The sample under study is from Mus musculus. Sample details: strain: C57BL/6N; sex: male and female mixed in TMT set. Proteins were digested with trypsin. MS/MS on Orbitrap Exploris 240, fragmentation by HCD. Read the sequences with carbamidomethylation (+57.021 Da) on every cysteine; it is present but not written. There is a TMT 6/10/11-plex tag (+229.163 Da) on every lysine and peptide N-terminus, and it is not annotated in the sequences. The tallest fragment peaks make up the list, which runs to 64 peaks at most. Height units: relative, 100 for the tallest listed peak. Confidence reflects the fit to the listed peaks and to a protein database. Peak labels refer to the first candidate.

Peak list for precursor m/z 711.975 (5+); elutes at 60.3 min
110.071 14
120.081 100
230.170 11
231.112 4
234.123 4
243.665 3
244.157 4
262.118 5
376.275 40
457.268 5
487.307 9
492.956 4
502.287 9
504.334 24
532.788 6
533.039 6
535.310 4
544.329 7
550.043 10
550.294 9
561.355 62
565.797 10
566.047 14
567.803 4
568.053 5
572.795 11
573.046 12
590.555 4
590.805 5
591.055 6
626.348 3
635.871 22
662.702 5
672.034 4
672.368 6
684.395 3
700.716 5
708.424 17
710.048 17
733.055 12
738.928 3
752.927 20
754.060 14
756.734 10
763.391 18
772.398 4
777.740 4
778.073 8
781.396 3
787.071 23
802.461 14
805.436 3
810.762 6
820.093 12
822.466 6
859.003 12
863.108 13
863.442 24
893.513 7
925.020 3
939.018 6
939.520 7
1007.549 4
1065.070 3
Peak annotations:
immonium F 120.081
y3 561.355
y1 376.275
b20+++ 13C 863.442
y2 504.334
b18+++ 787.071
b9++ 635.871
b11++ 752.927
b17+++ 763.391
y4 708.424
b16+++ 710.048
immonium H 110.071
b12++ 802.461
b20+++ 863.108
b19+++ 820.093
b13++ 859.003
intact tag 230.170
y2-NH3 487.307
b11+++ 502.287
b14++ 13C 939.520
y3-NH3 544.329
b15+++ 13C 672.368
y5 822.466
b14++ 939.018
FN internal 262.118
b6++ 457.268
FN-CO internal 234.123
b15++ 1007.549
b15+++ 672.034
y2-NH3++ 244.157
b12+++ 535.310
b10++ 684.395
y5-NH3 805.436
b14+++ 626.348
Proposed sequence: EVLADRPLFPHVLCHNCAVEFNFGQK, firm, 99%
Bonds covered: 18 of 25
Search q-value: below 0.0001
Source protein: Heterogeneous nuclear ribonucleoprotein U (Hnrnpu, Q8VEK3)
Taxon: Mus musculus
Measured neutral mass: 3554.839 Da
Order not shown by the fragments: E1-R6, P7-F9